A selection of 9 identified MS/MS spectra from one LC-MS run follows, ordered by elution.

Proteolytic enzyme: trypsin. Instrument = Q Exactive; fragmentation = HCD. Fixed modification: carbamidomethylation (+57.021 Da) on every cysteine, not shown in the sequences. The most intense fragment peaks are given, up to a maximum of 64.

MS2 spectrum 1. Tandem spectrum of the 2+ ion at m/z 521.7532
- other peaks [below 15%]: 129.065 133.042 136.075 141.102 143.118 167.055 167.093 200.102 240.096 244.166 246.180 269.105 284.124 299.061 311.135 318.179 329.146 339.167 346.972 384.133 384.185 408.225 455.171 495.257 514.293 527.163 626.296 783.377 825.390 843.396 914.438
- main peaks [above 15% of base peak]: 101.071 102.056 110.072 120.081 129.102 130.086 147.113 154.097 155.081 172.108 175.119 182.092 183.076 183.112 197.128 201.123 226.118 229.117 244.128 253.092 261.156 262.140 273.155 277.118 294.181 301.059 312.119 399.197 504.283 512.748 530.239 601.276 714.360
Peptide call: QAEIAMHDK (prob. 99%)
Mods: none
Identified fragments:
y1-H2O 129.10
y5 601.28
y1 147.11
H immonium 110.07
y3 399.20
parent-H2O^2+ 512.75
E immonium 102.06
y1-NH3 130.09
b2-NH3 183.08
y2-H2O 244.13
y6 714.36
y2 262.14
y4 530.24
a1 101.07
a2 172.11
b2-H2O 182.09
b3-NH3 312.12
b5-H2O 495.26
y7 843.40
b3-H2O 311.14
y7-H2O 825.39
b6-H2O 626.30
b2 200.10
int(AMHD) 455.17
int(MHD) 384.13
y8 914.44
b3 329.15

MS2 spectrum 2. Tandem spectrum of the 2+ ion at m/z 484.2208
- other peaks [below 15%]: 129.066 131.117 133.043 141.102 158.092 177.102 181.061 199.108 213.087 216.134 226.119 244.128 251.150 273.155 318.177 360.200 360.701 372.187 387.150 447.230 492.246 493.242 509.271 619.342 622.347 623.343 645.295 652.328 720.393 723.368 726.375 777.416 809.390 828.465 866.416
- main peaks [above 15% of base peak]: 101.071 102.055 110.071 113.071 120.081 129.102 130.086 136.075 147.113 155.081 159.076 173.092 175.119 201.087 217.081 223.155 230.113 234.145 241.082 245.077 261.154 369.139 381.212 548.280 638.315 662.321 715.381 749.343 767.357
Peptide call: AEEEQFSK (prob. 99%)
Mods: none
Identified fragments:
F immonium 120.08
y1-H2O 129.10
a2 173.09
E immonium 102.06
y1 147.11
y6 767.36
b2 201.09
y2 234.15
y1-NH3 130.09
y3 381.21
Q immonium 101.07
y5 638.32
int(EEQ-H2O) 369.14
y6-H2O 749.34
y2-H2O 216.13
y4-NH3 492.25
int(EEQ) 387.15
y4 509.27

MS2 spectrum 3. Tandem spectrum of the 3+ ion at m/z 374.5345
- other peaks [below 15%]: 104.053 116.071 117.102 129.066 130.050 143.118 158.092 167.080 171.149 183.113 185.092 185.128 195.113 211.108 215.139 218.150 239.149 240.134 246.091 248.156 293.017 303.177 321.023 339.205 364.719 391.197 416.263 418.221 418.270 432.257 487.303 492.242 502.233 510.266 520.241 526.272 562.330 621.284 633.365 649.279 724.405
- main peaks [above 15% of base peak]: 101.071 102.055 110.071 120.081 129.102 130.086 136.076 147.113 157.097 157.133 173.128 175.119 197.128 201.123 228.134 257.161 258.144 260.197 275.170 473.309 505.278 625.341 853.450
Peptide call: KFDEEVVQK (prob. 98%)
Mods: none
Identified fragments:
y1-H2O 129.10
y1 147.11
E immonium 102.06
y1-NH3 130.09
y2-NH3 258.14
y2-H2O 257.16
F immonium 120.08
y2 275.17
y4 473.31
Q immonium 101.07
b5 649.28
b3 391.20
b4 520.24
b4-H2O 502.23
a5 621.28
a4 492.24

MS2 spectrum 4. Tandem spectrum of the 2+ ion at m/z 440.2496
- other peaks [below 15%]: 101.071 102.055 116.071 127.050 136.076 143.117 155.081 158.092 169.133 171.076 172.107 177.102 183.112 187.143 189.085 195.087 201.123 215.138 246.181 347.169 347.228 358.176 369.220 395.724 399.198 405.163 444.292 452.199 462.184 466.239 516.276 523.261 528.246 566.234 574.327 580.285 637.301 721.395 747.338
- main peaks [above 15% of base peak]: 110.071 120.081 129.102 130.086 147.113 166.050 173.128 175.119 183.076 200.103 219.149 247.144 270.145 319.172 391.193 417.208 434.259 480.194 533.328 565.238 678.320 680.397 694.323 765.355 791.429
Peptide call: AQFVSTVK (prob. 99%)
Mods: none
Identified fragments:
F immonium 120.08
y6 680.40
b2 200.10
y1-H2O 129.10
b2-NH3 183.08
y4 434.26
y1 147.11
int(TV-CO) 173.13
y5 533.33
y7-NH3 791.43
y1-NH3 130.09
int(FV-CO) 219.15
int(FV) 247.14
y2 246.18
int(TV) 201.12
y3 347.23
y7-H2O^2+ 395.72
Q immonium 101.07
int(ST-H2O) 171.08
int(ST) 189.09
a2 172.11
b3 347.17
int(TV-H2O) 183.11

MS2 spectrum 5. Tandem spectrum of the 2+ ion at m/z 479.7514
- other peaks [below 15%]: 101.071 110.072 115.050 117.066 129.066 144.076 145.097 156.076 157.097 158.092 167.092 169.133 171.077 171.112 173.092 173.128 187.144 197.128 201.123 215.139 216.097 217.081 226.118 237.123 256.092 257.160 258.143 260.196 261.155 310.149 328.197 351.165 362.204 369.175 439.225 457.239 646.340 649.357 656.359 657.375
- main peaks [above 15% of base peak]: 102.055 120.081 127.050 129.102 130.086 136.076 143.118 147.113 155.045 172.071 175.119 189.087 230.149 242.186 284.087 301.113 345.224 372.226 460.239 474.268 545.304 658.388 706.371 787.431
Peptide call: GNELAEGIR (prob. 99%)
Mods: none
Identified fragments:
y5 545.30
y6 658.39
b2 172.07
y1 175.12
y3 345.22
y4 474.27
b2-NH3 155.05
y7 787.43
b3-NH3 284.09
b3 301.11
E immonium 102.06
y1-NH3 158.09
a2 144.08
y4-NH3 457.24
y3-NH3 328.20

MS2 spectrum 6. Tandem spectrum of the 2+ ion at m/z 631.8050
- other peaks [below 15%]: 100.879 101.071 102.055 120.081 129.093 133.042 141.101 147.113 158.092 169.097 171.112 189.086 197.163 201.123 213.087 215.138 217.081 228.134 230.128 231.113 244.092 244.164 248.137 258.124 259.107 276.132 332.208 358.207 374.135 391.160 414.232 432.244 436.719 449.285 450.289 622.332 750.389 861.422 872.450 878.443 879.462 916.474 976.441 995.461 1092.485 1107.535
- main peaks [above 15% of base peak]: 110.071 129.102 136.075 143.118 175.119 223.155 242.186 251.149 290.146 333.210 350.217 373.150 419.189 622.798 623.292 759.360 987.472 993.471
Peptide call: QFDLKPDEDR (prob. 99%)
Mods: none
Identified fragments:
y1 175.12
y3 419.19
y8 987.47
parent-NH3^2+ 623.29
y6 759.36
parent-H2O^2+ 622.80
y2 290.15
b3-H2O 373.15
y7 872.45
b3-NH3 374.14
a1 101.07
b3 391.16
a2 248.14
F immonium 120.08
b2-NH3 259.11
b2 276.13
E immonium 102.06
y1-NH3 158.09
b2-H2O 258.12

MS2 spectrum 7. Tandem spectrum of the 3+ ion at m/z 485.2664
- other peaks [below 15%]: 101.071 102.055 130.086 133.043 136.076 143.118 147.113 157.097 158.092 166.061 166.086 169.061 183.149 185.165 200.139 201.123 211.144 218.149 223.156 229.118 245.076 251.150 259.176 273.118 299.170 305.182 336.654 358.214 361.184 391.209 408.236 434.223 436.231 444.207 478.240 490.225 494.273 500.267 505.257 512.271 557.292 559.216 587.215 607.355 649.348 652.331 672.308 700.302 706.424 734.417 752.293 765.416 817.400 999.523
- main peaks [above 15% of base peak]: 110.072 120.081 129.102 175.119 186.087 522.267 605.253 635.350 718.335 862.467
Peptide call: GVGQIHPIFAESAK (prob. 99%)
Mods: none
Identified fragments:
a2 129.10
H immonium 110.07
y8 862.47
F immonium 120.08
int(GQ) 186.09
b2 157.10
y1 147.11
int(GQIH) 436.23
y6 652.33
y3 305.18
y1-NH3 130.09
y12^2+ 649.35
int(IH) 251.15
y9^2+ 500.27
int(PI-CO) 183.15
y5 505.26
y2-NH3 201.12
E immonium 102.06
y7 765.42
int(IH-CO) 223.16
int(PI) 211.14
int(GQ-CO) 158.09
y2 218.15
y9 999.52
int(PIF) 358.21
Q immonium 101.07
int(GQI) 299.17
y2-H2O 200.14
y4 434.22

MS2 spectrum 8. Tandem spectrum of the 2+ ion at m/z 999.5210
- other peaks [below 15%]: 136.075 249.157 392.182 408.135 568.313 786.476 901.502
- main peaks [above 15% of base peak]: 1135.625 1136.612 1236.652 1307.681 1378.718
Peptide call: IYDEVAATPHDQLGLVTR (prob. 90%)
Mods: none
Identified fragments:
y10 1135.63
y12 1307.68
y13 1378.72
y11 1236.65
y7 786.48
b3 392.18
y10^2+ 568.31
y8 901.50
Y immonium 136.08
int(YDE) 408.14
a2 249.16

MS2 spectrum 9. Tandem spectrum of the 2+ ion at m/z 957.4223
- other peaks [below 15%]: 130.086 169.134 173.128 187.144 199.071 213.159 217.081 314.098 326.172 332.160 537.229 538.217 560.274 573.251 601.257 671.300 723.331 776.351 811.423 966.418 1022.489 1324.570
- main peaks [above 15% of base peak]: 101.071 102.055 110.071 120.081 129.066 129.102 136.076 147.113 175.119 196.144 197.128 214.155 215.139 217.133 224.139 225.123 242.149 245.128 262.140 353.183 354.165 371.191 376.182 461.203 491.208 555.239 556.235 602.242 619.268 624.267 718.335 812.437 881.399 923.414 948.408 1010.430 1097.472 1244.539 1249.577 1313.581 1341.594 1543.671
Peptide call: QLESDPFSEYVQDNDK (prob. 99%)
Mods: none
Identified fragments:
y11 1341.59
a2 214.16
b5-H2O 555.24
y5 619.27
b2-NH3 225.12
y6 718.34
y9 1097.47
y7 881.40
E immonium 102.06
Y immonium 136.08
b2 242.15
y5-NH3 602.24
b3-NH3 354.17
y4 491.21
int(PF-CO) 217.13
F immonium 120.08
y1-H2O 129.10
b3 371.19
y3 376.18
y1 147.11
b2-H2O 224.14
a1 101.07
y2 262.14
parent-H2O^2+ 948.41
b3-H2O 353.18
y10 1244.54
int(PFSE) 461.20
int(PFSEY) 624.27
int(PF) 245.13
y1-NH3 130.09
y5-H2O 601.26
int(ES-H2O) 199.07
int(PFS) 332.16
y11-NH3 1324.57
y11^2+ 671.30
int(PFSEYV) 723.33
b5 573.25
int(ES) 217.08